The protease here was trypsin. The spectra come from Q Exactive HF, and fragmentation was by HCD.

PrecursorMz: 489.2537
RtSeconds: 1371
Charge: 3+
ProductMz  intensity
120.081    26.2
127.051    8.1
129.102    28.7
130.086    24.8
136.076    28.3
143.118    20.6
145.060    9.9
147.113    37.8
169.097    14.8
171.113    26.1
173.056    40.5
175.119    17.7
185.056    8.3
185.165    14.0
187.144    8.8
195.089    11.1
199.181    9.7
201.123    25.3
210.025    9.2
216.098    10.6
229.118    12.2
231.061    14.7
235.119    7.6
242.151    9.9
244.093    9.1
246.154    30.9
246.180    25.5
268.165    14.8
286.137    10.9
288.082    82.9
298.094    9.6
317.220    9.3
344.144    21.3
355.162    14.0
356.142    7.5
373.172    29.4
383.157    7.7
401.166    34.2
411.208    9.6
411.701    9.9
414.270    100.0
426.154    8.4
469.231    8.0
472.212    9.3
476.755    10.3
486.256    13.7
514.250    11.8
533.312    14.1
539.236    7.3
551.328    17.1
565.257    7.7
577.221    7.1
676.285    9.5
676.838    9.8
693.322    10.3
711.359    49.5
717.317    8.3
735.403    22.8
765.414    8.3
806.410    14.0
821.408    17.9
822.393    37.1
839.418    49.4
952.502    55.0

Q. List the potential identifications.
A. LGDDLLQC[Carbamidomethyl]HPAVK
Certainty: 99%
Alternative assignments: n/a

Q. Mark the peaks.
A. y1+ (147.11), y2+ (246.18), y3+ (317.22), y4+ (414.27), y5+ (551.33), y6+ (711.36), y7+ (839.42), y8+ (952.50), y8++ (476.76), y12++ (676.84), b2+ (171.11), b3+ (286.14), b4+ (401.17), b5+ (514.25), y1-H2O+ (129.10), y1-NH3+ (130.09), y7-NH3+ (822.39), y7-NH3++ (411.70), b4-H2O+ (383.16), a2+ (143.12), a4+ (373.17), a5+ (486.26), internal GD-CO (145.06), internal PA (169.10), internal GD (173.06), internal DL-CO (201.12), internal DL (229.12), internal DD (231.06), internal HP (235.12), internal LQ (242.15), internal PAV (268.17), internal GDD (288.08), internal C[Carbamidomethyl]H (298.09), internal DDL (344.14), internal QC[Carbamidomethyl]H (426.15), internal LQC[Carbamidomethyl]H (539.24)